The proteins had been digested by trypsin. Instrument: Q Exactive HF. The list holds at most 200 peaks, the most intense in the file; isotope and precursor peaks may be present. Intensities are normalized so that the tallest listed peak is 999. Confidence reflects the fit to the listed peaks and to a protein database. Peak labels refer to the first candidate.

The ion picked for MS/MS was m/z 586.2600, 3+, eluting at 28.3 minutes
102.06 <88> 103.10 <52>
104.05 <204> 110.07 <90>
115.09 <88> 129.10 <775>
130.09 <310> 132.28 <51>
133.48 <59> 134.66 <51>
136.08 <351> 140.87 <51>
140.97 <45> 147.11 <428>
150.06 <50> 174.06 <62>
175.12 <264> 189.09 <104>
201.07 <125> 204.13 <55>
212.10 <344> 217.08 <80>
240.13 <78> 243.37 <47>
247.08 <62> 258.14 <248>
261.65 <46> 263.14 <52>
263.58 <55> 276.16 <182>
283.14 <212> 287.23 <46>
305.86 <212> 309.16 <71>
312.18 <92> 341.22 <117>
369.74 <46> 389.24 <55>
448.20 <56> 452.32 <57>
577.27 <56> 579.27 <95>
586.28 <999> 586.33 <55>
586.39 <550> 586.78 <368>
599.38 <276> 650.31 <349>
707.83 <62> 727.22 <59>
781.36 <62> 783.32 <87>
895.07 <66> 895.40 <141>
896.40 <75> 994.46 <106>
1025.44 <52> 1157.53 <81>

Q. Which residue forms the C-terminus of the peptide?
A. Arginine, written R.

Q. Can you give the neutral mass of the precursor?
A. Result 1755.758 Da; calc: (m/z − 1.00728) × 3.

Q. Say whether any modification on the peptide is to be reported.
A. No reportable modification.

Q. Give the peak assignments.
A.
mz,ion
136.08,imm(Y)
650.31,y5
175.12,y1
283.14,int. PNA
104.05,imm(M)
895.40,y7
994.46,y8
579.27,y9^2
312.18,y2
110.07,imm(H)
783.32,b14-NH3^2
1157.53,y9
896.40,y7+i
781.36,y6
247.08,b2
448.20,y7^2

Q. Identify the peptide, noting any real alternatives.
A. MDPNAAYVNMSNHHR (prob. 0.99)

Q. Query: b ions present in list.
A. b2.

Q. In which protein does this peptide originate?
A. Corticosteroid-binding globulin (SERPINA6, P08185), residues 23 to 37.

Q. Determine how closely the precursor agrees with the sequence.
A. Error +0.7 ppm vs. calculated m/z 586.2596.